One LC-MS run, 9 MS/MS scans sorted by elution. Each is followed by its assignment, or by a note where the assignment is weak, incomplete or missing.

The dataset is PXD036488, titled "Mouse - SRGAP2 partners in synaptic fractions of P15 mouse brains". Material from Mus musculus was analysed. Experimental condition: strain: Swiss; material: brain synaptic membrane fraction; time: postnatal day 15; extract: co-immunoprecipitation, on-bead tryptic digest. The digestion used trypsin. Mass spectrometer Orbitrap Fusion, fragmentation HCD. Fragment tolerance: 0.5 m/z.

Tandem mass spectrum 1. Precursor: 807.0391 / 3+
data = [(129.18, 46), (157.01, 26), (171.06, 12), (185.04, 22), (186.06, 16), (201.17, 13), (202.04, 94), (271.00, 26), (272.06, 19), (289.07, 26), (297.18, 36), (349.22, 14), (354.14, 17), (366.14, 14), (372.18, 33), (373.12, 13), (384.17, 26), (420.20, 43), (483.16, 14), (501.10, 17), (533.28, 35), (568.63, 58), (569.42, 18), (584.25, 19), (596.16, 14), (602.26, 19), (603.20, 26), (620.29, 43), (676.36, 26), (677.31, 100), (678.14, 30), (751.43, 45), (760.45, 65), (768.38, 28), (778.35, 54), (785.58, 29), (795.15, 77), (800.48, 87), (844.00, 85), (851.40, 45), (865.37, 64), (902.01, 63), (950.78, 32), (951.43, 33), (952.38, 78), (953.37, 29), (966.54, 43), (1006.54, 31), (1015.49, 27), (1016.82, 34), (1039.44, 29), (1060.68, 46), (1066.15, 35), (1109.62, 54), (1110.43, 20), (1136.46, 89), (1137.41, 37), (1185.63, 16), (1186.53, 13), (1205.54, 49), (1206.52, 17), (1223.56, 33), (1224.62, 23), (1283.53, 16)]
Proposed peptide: SNSTETLS[Phospho]PAKSPSSSTGSIASSR, 90%
Protein match: Disintegrin and metalloproteinase domain-containing protein 22 (Adam22, Q9R1V6)
Position in protein: 853-876
Assigned peaks: 349.22: y3; 420.20: y4; 533.28: y5; 620.29: y6; 677.31: y7; 778.35: y8; 865.37: y9; 952.38: y10; 1039.44: y11; 1136.46: y12; 568.63: y12++; 1223.56: y13; 676.36: y14++; 760.45: y16++; 844.00: y17++; 950.78: y19++; 1015.49: y20++; 1066.15: y21++; 1109.62: y22++; 202.04: b2; 289.07: b3; 1283.53: b12; 157.01: y1-H2O; 902.01: y19-H3PO4++; 966.54: y20-H3PO4++; 1060.68: y22-H3PO4++; 185.04: b2-NH3; 271.00: b3-H2O; 501.10: b5-H2O; 1185.63: b12-H3PO4; 602.26: y6-H2O or b6-H2O; 851.40: b18-H3PO4++ or y18-H3PO4++; 678.14: y7 iso1; 953.37: y10 iso1; 1137.41: y12 iso1; 1186.53: b12-H3PO4 iso1; 1224.62: y13 iso1

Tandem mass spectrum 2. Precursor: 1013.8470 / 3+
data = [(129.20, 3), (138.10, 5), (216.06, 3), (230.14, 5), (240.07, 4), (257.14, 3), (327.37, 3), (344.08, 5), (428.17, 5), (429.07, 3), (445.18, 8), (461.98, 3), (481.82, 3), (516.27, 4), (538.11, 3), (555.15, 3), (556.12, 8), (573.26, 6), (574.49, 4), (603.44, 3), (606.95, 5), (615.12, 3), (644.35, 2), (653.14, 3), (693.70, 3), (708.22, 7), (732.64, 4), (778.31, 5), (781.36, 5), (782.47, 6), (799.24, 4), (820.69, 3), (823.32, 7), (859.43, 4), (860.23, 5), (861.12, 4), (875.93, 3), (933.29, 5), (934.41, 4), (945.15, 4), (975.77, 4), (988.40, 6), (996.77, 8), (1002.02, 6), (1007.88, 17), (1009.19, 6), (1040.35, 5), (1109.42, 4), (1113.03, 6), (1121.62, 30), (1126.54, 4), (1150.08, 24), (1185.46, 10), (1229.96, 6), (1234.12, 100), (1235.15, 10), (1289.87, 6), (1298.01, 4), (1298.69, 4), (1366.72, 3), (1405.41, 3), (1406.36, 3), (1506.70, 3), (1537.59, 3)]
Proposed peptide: QTSQQPAGPPAQQRPPPQGGPPQ[Deamidated]PGPGPQR, 30%; alternatively QTSQQPAGPPAQQ[Deamidated]RPPPQGGPPQPGPGPQR, 20%; alternatively QTSQQPAGPPAQ[Deamidated]QRPPPQGGPPQPGPGPQR, 15%; alternatively QTSQQPAGPPAQQRPPPQ[Deamidated]GGPPQPGPGPQR, 5%; alternatively something unlisted, 30%
Assigned peaks, taking the likeliest candidate: 708.22: y7; 516.27: y10++; 1121.62: y22++; 1150.08: y23++; 1185.46: y24++; 1234.12: y25++; 230.14: b2; 445.18: b4; 573.26: b5; 428.17: b4-NH3; 555.15: b5-H2O; 556.12: b5-NH3; 781.36: b8-NH3; 1007.88: parent-H2O+++

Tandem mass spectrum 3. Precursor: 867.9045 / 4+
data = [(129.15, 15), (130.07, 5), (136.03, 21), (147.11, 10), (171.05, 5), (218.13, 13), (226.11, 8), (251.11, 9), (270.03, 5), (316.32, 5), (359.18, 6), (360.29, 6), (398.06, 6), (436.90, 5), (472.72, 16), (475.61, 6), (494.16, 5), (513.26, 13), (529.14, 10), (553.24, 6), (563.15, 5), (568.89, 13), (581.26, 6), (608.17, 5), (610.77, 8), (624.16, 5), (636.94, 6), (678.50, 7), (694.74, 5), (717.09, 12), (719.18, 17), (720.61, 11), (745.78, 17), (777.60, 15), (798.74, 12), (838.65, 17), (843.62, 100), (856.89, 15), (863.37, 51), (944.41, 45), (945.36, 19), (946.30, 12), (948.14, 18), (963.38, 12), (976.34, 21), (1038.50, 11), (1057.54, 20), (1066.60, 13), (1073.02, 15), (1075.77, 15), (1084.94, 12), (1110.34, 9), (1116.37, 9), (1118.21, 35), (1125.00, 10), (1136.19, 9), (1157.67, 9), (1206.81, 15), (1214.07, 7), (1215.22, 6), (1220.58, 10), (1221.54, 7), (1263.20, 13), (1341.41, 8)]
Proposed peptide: TPASHSPGKGFS[Phospho]PGEGTSEGNSVYLPKPSTSEAK, 70%; alternatively TPASHS[Phospho]PGKGFSPGEGTSEGNSVYLPKPSTSEAK, 20%
Protein match: Microtubule-associated tumor suppressor candidate 2 homolog (Mtus2, Q3UHD3)
Position in protein: 212-245
Assigned peaks, taking the likeliest candidate: 147.11: y1; 218.13: y2; 719.18: y7; 360.29: y7++; 944.41: y9; 472.72: y9++; 1057.54: y10; 529.14: y10++; 1220.58: y11; 610.77: y11++; 948.14: y18++; 976.34: y19++; 1118.21: y22++; 745.78: y22+++; 963.38: y28+++; 270.03: b3; 494.16: b5; 581.26: b6; 863.37: b9; 694.74: b14++; 838.65: b17++; 1125.00: b23++; 1206.81: b24++; 1263.20: b25++; 563.15: b6-H2O; 568.89: b12-H3PO4++; 1066.60: b22-H2O++; 1157.67: b24-H3PO4++; 1214.07: b25-H3PO4++; 171.05: a2; 553.24: a6; 1116.37: b23-NH3++ or b23-H2O++; 843.62: parent-H3PO4++++; 136.03: immonium Y; 945.36: y9 iso1; 1221.54: y11 iso1

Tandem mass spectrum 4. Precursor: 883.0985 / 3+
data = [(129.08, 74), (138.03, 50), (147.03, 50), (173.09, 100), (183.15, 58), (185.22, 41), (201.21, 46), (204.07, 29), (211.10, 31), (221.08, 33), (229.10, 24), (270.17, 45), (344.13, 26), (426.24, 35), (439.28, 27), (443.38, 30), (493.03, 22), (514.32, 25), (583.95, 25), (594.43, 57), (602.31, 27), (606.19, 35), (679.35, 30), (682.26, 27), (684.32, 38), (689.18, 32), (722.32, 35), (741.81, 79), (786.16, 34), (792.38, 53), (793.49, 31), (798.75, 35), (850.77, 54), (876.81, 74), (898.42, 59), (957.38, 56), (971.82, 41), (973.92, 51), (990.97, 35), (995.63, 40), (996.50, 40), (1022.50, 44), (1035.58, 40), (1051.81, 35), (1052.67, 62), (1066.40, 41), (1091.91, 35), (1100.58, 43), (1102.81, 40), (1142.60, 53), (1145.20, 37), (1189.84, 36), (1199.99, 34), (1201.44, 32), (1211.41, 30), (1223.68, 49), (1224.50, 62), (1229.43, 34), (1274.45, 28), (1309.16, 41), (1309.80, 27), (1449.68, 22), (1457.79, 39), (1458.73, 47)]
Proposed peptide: VTGGQTIQ[Deamidated]VETSSESPFPAKEYYK, 55%; alternatively VTGGQ[Deamidated]TIQVETSSESPFPAKEYYK, 25%; alternatively VTGGQTIQVETSSESPFPAKEYYK selected as M+1, 10%
Protein match: Microtubule-associated protein 2 (Map2, P20357)
Position in protein: 776-799
Assigned peaks, taking the likeliest candidate: 147.03: y1; 602.31: y4; 898.42: y7; 1142.60: y9; 1229.43: y10; 1052.67: y18++; 1224.50: y22++; 1274.45: y23++; 201.21: b2; 129.08: y1-H2O; 1211.41: y10-H2O; 173.09: a2; 443.38: b5 or b9++

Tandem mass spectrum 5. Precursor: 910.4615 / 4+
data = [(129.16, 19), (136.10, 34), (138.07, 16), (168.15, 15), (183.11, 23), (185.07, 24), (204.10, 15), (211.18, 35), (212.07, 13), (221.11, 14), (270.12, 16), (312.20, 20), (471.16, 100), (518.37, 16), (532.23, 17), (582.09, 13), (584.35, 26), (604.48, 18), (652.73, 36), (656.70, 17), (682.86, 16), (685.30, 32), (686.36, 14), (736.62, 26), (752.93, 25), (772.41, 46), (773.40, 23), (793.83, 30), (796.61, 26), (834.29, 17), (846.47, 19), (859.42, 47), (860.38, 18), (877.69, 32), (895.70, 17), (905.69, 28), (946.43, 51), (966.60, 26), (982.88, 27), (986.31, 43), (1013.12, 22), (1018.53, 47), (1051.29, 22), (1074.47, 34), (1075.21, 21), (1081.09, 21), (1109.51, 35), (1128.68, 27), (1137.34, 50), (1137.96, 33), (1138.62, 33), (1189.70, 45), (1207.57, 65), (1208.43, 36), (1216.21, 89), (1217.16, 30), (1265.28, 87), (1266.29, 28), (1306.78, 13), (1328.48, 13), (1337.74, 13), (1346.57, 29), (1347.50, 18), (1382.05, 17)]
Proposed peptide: GSLRTSLGSGFGSPSVTDSRPLNPSAYSSSTLPAQR selected as M+1, 90%
Protein match: Plakophilin-4 (Pkp4, Q68FH0)
Position in protein: 234-269
Assigned peaks: 471.16: y4; 584.35: y5; 685.30: y6; 946.43: y9; 1109.51: y10; 1074.47: y20++; 1216.21: y23++; 532.23: b11++; 1207.57: b13; 604.48: b13++; 652.73: b14++; 1137.34: b23++; 1265.28: b26++; 1128.68: b23-H2O++; 1337.74: b27-H2O++; 772.41: y7 or b8; 796.61: b17++ or y15++; 859.42: y8 or b9; 966.60: y18++ or b20-H2O++; 1346.57: b27++ or y13-H2O; 905.69: parent-H2O++++; 136.10: immonium Y; 686.36: y6 iso1; 1208.43: b13 iso1

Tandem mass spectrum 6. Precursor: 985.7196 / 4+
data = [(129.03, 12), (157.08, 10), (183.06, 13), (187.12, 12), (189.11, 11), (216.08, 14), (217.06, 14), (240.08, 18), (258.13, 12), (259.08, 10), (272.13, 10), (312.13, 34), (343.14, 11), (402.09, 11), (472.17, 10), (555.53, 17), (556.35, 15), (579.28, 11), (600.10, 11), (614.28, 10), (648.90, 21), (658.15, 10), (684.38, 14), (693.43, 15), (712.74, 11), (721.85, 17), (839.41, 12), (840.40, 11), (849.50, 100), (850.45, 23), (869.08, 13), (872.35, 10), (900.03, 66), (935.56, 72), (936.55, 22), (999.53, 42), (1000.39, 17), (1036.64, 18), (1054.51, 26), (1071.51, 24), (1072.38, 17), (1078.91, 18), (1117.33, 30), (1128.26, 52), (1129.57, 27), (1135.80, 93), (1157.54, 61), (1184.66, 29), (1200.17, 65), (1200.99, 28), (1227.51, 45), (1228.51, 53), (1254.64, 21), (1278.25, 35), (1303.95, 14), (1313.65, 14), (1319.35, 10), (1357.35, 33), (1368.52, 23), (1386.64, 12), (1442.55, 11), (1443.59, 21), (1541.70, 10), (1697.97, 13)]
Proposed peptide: RGSS[Phospho]LEEMTGVSAGVEGSQQATPTLSAAPAGEAGTRLTGK, 45%; alternatively RGS[Phospho]SLEEMTGVSAGVEGSQQATPTLSAAPAGEAGTRLTGK, 40%; alternatively something unlisted, 15%
Protein match: Microtubule-associated tumor suppressor candidate 2 homolog (Mtus2, Q3UHD3)
Position in protein: 362-401
Assigned peaks, taking the likeliest candidate: 402.09: y8++; 1157.54: y12; 579.28: y12++; 1228.51: y13; 1386.64: y15; 1697.97: y18; 849.50: y18++; 900.03: y19++; 935.56: y20++; 999.53: y21++; 1135.80: y24++; 1200.17: y25++; 1278.25: y27++; 1313.65: y28++; 1357.35: y29++; 839.41: b7; 1128.26: b10; 1227.51: b11; 614.28: b11++; 693.43: b13++; 1442.55: b14; 721.85: b14++; 1541.70: b15; 187.12: y2-NH3; 872.35: b8-H3PO4; 1129.57: b11-H3PO4; 1443.59: b15-H3PO4; 129.03: a1 or y1-H2O; 1054.51: y22-H2O++ or b9-NH3; 1071.51: b21++ or b9; 1368.52: b13-NH3 or y15-H2O

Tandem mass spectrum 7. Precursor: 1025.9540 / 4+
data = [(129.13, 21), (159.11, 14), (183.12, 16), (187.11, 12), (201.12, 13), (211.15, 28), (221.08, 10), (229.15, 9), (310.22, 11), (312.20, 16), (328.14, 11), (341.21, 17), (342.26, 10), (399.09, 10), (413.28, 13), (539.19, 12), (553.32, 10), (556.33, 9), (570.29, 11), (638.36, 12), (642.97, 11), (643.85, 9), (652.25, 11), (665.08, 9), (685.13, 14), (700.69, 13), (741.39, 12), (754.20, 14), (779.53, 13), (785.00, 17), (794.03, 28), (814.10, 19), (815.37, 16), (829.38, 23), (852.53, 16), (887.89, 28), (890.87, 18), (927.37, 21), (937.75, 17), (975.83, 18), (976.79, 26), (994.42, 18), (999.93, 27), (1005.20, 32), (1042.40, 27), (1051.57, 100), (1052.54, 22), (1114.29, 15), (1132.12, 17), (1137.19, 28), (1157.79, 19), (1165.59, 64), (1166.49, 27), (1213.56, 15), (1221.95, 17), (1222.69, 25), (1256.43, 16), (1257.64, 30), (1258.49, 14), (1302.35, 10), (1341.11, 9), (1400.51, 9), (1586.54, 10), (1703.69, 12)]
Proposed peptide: VGAKGPQQDSDSDDGEALGGNPMVAGFQDDVDIEDQTHGK selected as M+1, 70%; alternatively VGAKGPQQDSDSDDGEALGGN[Deamidated]PMVAGFQDDVDIEDQTHGK, 15%; alternatively something unlisted, 15%
Protein match: Rab-like protein 6 (Rabl6, Q5U3K5)
Position in protein: 427-466
Assigned peaks, taking the likeliest candidate: 341.21: y3; 570.29: y5; 685.13: y6; 814.10: y7; 927.37: y8; 1042.40: y9; 1256.43: y11; 1703.69: y15; 852.53: y15++; 887.89: y16++; 1051.57: y19++; 1137.19: y21++; 1165.59: y22++; 1221.95: y23++; 1257.64: y24++; 413.28: b5; 638.36: b7; 1400.51: b14; 700.69: b14++; 1586.54: b16; 794.03: b16++; 829.38: b17++; 999.93: b21++; 1114.29: b23++; 187.11: y2-NH3; 328.14: a4; 129.13: a2 or y1-H2O

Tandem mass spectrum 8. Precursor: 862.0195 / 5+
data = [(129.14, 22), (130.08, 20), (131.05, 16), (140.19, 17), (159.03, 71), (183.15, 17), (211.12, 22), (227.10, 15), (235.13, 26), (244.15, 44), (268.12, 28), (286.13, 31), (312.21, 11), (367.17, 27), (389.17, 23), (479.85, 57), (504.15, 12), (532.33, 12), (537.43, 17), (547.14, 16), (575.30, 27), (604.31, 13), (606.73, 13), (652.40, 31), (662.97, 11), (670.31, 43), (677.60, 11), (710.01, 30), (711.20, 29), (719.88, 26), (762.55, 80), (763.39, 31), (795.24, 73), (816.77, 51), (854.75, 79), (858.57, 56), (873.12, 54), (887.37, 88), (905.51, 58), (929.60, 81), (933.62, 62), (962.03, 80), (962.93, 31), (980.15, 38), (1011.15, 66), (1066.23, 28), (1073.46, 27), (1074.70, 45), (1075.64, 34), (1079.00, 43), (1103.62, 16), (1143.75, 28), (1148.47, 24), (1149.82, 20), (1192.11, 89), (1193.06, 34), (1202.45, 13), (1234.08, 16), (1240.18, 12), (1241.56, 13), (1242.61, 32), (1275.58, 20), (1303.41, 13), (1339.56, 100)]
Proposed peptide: ASDDWWEGRHNGIDGLIPHQYIVVQDTEDGVVERSSPK selected as M+1, 98%
Protein match: SLIT-ROBO Rho GTPase-activating protein 2 (Srgap2, Q91Z67)
Position in protein: 761-798
Assigned peaks: 244.15: y2; 479.85: y9++; 1073.46: y10; 537.43: y10++; 1202.45: y11; 1303.41: y12; 652.40: y12++; 710.01: y13++; 873.12: y16++; 929.60: y17++; 1143.75: y20++; 1192.11: y21++; 795.24: y21+++; 389.17: b4; 575.30: b5; 1103.62: b9; 905.51: b16++; 962.03: b17++; 1079.00: b19++; 719.88: b19+++; 816.77: b21+++; 854.75: b22+++; 129.14: y1-H2O; 227.10: y2-NH3; 1066.23: y19-H2O++; 547.14: a5; 858.57: parent-H2O^5

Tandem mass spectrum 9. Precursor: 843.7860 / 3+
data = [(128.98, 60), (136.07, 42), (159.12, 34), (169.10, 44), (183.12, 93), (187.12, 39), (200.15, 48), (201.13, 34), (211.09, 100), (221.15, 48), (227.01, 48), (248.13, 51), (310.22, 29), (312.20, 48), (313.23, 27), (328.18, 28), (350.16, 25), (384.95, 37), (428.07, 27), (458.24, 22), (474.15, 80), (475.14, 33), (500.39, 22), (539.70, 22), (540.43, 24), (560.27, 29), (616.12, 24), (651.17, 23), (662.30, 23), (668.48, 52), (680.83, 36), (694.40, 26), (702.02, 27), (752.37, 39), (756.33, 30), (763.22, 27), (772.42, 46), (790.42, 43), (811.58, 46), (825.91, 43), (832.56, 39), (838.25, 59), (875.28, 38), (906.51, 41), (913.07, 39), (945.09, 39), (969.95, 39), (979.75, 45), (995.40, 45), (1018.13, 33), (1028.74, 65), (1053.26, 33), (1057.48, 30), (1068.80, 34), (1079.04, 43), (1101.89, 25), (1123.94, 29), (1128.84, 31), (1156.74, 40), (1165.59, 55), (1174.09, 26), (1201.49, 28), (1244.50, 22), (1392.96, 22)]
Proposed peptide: AQQVIHIIDFGLAKEYIDPETK selected as M+1, 99%
Protein match: Casein kinase I isoform gamma-3 (Csnk1g3, Q8C4X2)
Position in protein: 177-198
Assigned peaks: 248.13: y2; 474.15: y4; 756.33: y13++; 995.40: y17++; 200.15: b2; 328.18: b3; 540.43: b5; 790.42: b7; 1165.59: b10; 668.48: b12++; 832.56: b15++; 310.22: b3-H2O; 772.42: b7-H2O; 136.07: immonium Y; 475.14: y4 iso1